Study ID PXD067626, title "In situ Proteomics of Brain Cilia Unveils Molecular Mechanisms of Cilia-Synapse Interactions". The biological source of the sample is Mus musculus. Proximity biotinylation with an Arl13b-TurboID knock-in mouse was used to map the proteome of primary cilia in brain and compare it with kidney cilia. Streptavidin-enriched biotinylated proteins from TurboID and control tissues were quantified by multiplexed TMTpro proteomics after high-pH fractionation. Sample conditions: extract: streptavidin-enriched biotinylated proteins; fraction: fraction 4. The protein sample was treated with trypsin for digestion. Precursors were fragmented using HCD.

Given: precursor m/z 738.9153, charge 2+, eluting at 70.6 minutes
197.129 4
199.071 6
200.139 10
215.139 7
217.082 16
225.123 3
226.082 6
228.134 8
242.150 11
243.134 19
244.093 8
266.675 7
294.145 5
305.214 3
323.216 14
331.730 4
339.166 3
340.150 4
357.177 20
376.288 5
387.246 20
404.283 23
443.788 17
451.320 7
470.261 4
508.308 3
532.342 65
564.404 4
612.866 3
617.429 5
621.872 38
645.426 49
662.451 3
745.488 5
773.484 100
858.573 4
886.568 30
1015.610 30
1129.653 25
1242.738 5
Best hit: [+304.2071]-VQIQLENLES
Confidence: 0.99
Modified residues: a TMTpro tag on the N-terminus
Formula: C58[13C]7H110N14[15N]2O22
Calculated mass: 1475.8156 Da
Error: +0.3 ppm
Taxon: Mus musculus
Neutral mass: 1475.816 Da
Specificity: one end was not made by the enzyme
Ion assignments: 200.14 is int(NL-CO), 215.14 is int(LE-CO), 217.08 is y2-H2O, 225.12 is int(LE-H2O), 226.08 is int(EN-H2O), 228.13 is int(NL), 242.15 is int(QI), 243.13 is int(LE), 244.09 is int(EN), 305.21 is whole tag, 339.17 is int(LEN-H2O), 357.18 is int(LEN), 376.29 is a1, 404.28 is b1, 470.26 is int(LENL), 532.34 is b2, 617.43 is a3, 645.43 is b3, 745.49 is a4, 773.48 is b4, 858.57 is a5, 886.57 is b5, 1015.61 is b6, 1129.65 is b7, 1242.74 is b8